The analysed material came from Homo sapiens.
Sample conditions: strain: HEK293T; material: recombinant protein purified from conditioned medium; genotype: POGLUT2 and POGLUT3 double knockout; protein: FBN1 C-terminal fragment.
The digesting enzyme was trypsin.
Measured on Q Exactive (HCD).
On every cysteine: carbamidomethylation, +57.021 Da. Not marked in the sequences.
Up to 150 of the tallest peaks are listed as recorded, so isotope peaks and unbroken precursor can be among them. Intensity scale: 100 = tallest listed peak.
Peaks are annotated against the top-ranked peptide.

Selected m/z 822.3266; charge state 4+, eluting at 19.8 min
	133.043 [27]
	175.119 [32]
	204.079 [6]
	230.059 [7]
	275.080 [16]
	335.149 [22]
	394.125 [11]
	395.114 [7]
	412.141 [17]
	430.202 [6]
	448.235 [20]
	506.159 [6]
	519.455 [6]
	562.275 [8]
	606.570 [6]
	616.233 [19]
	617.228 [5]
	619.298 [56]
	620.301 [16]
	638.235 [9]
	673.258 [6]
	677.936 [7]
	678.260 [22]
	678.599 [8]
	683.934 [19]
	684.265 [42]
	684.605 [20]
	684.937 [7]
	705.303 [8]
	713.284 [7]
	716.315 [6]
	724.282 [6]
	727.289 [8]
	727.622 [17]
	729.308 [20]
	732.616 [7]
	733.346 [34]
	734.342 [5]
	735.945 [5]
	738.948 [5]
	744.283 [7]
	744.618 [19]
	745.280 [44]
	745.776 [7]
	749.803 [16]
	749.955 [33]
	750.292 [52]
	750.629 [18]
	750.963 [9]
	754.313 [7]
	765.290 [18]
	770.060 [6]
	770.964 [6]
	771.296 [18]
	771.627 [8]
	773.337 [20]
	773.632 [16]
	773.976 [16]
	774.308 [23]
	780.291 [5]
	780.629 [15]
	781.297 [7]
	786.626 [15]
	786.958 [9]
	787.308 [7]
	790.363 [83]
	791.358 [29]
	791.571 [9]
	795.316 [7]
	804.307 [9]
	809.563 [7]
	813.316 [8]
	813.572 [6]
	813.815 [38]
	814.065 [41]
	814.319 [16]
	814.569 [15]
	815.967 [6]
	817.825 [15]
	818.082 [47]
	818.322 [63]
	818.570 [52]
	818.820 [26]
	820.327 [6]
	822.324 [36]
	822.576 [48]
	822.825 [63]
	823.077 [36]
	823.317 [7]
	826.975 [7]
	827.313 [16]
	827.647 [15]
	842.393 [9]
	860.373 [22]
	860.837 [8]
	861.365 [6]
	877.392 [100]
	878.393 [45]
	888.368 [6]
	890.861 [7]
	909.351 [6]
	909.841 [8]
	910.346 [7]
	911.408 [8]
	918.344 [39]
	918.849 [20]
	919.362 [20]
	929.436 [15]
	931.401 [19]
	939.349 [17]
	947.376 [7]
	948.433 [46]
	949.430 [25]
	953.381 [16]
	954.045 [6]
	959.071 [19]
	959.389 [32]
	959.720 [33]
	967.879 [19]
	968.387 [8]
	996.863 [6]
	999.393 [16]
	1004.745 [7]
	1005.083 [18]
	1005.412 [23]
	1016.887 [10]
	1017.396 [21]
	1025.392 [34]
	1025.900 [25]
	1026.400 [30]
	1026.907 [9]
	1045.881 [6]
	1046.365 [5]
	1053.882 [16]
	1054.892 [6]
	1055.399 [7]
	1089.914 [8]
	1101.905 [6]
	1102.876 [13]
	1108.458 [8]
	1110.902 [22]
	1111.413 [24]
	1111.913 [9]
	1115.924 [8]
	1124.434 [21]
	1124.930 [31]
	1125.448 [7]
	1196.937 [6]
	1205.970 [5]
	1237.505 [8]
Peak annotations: {"175.119": "y1", "335.149": "y2", "448.235": "y3", "562.275": "y4", "619.298": "y5", "733.346": "y6", "790.363": "y7", "877.392": "y8", "948.433": "y9", "1108.458": "y10", "1237.505": "y11", "996.863": "y17²⁺", "1053.882": "y18²⁺", "1110.902": "y19²⁺", "786.626": "y20³⁺", "959.071": "y25³⁺", "1004.745": "y26³⁺", "275.080": "b2", "412.141": "b3", "616.233": "b5", "729.308": "b6", "842.393": "b7", "929.436": "b8", "724.282": "b12²⁺", "804.307": "b13²⁺", "860.837": "b14²⁺", "918.344": "b15²⁺", "967.879": "b16²⁺", "1025.392": "b17²⁺", "683.934": "b17³⁺", "1089.914": "b18²⁺", "780.291": "b19³⁺", "716.315": "y6-NH3", "773.337": "y7-NH3", "860.373": "y8-NH3", "430.202": "y8-H2O²⁺", "931.401": "y9-NH3", "1101.905": "y19-H2O²⁺", "394.125": "b3-H2O", "395.114": "b3-NH3", "911.408": "b8-H2O", "909.351": "b15-H2O²⁺", "909.841": "b15-NH3²⁺", "1016.887": "b17-NH3²⁺", "1196.937": "b20-NH3²⁺", "133.043": "a1", "817.825": "precursor-H2O⁴⁺", "818.082": "precursor-NH3⁴⁺", "822.324": "precursor⁴⁺", "620.301": "y5 13C", "684.265": "b17³⁺ 13C", "684.605": "b17³⁺ 13C2", "684.937": "b17³⁺ 13C3", "734.342": "y6 13C", "786.958": "y20³⁺ 13C", "822.576": "precursor⁴⁺ 13C", "822.825": "precursor⁴⁺ 13C2", "823.077": "precursor⁴⁺ 13C3", "878.393": "y8 13C", "910.346": "b15-NH3²⁺ 13C", "918.849": "b15²⁺ 13C", "949.430": "y9 13C", "968.387": "b16²⁺ 13C", "1005.083": "y26³⁺ 13C", "1005.412": "y26³⁺ 13C2", "1017.396": "b17-NH3²⁺ 13C", "1025.900": "b17²⁺ 13C", "1026.400": "b17²⁺ 13C2", "1026.907": "b17²⁺ 13C3", "1111.413": "y19²⁺ 13C", "1111.913": "y19²⁺ 13C2"}
Sequence: CNHGFILSHNNDCIDVDECASGNGNLCR with a calcium ion in place of two protons (+37.947 Da) (unlocalised) [probable]
Source protein: Fibrillin-1 (FBN1, P35555)
Residues: 1916-1943